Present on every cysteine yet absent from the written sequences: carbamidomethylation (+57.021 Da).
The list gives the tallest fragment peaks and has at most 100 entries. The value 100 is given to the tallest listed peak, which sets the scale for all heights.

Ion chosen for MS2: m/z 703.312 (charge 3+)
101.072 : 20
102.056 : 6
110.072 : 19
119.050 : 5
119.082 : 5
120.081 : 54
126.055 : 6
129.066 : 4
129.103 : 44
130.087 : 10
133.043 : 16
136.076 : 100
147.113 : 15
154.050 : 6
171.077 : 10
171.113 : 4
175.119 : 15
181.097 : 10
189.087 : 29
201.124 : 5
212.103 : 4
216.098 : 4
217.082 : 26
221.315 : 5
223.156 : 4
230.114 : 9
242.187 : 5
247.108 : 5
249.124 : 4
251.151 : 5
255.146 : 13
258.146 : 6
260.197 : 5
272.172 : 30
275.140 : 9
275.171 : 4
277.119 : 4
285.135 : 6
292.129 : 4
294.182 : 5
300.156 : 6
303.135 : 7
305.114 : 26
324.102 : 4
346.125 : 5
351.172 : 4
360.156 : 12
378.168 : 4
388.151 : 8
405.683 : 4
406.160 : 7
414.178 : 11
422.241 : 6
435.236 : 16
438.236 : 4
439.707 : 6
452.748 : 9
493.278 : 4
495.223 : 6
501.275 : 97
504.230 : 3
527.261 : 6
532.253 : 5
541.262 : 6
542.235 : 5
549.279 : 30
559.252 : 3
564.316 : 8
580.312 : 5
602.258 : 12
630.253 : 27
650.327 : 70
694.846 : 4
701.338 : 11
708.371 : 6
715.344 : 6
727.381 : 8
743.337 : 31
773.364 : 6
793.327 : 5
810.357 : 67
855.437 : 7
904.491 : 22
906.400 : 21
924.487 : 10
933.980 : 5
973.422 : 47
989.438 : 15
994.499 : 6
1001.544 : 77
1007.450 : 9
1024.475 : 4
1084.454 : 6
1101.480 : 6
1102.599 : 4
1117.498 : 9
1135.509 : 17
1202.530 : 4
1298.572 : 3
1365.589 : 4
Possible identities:
1. SEEFHIYTQYCTNYPR (confidence 0.99)
Mods: only the fixed ones
Molecular formula: C94H130N24O30S
Calculated monoisotopic mass: 2106.9105 Da
Explained intensity: 62%
Ions assigned:
101.072 → immonium Q
102.056 → immonium E
110.072 → immonium H
120.081 → immonium F
133.043 → immonium C(cam)
136.076 → immonium Y
175.119 → y1
189.087 → a2
212.103 → int. TQ-H2O
216.098 → int. TN
217.082 → b2
223.156 → int. HI-CO
230.114 → int. TQ
249.124 → int. EF-CO
251.151 → int. HI
255.146 → y2-NH3
272.172 → y2
275.140 → y4(2+)
277.119 → int. EF
285.135 → int. FH
292.129 → int. QY
324.102 → int. YC
346.125 → b3
388.151 → int. EEF-H2O
405.683 → y6(2+)
406.160 → int. EEF
414.178 → int. EFH
435.236 → y3
495.223 → b8-H2O(2+)
504.230 → b8(2+)
527.261 → int. EFHI
532.253 → y4-NH3
542.235 → y8-H2O(2+)
549.279 → y4
559.252 → b9-H2O(2+)
602.258 → a5
630.253 → b5
650.327 → y5
715.344 → a6
743.337 → b6
793.327 → y6-NH3
810.357 → y6
906.400 → b7
973.422 → y7
989.438 → b8-H2O
1007.450 → b8
1084.454 → y8-NH3
1101.480 → y8
1117.498 → b9-H2O
1135.509 → b9
1202.530 → y9
1298.572 → b10
1365.589 → y10

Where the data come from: The sample was obtained from Homo sapiens. Sample conditions: material: bladder tissue; method: LC-MS/MS, Q Exactive HF. Digest: trypsin. Fragmentation | HCD.